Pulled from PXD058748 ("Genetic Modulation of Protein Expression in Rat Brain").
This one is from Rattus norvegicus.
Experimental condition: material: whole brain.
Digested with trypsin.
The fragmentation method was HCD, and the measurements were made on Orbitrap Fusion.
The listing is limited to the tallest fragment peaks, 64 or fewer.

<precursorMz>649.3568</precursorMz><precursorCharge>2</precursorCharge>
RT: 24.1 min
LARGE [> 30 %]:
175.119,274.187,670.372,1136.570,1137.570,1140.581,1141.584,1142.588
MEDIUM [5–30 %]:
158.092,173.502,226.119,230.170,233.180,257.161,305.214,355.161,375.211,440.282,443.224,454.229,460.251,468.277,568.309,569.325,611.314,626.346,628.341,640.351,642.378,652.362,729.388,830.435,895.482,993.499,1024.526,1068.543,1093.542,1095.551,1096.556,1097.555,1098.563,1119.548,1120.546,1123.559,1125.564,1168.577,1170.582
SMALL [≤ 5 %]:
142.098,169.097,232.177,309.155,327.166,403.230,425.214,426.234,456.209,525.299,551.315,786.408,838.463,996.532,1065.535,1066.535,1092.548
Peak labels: 175.119: y1 +R; 274.187: y2 +V; 403.230: y3 +E; 460.251: y4 +G; 628.341: y6 +PA; 729.388: y7 +T; 830.435: y8 +T; 468.277: b1 +(tmtpro)-Y; 569.325: b2 +T; 670.372: b3 +T; 838.463: b5 +PA; 895.482: b6 +G; 1024.526: b7 +E; 158.092: y1-NH3; 257.161: y2-NH3; 443.224: y4-NH3; 611.314: y6-NH3; 551.315: b2-H2O; 652.362: b3-H2O; 440.282: a1; 642.378: a3; 996.532: a7; 640.351: parent-H2O 2+; 169.097: int PA; 226.119: int PAG; 327.166: int TPAG; 355.161: int PAGE; 454.229: int PAGEV; 305.214: cleaved tag
What it could be:
1) (tmtpro)-YTTPAGEVR (near certain, 99%)
Modified residues: a TMTpro tag on the N-terminus; Monoisotopic mass: 1296.6999 Da; Intensity explained: 50%; Measured neutral mass: 1296.699 Da; Residues whose order the peaks leave open: P4-A5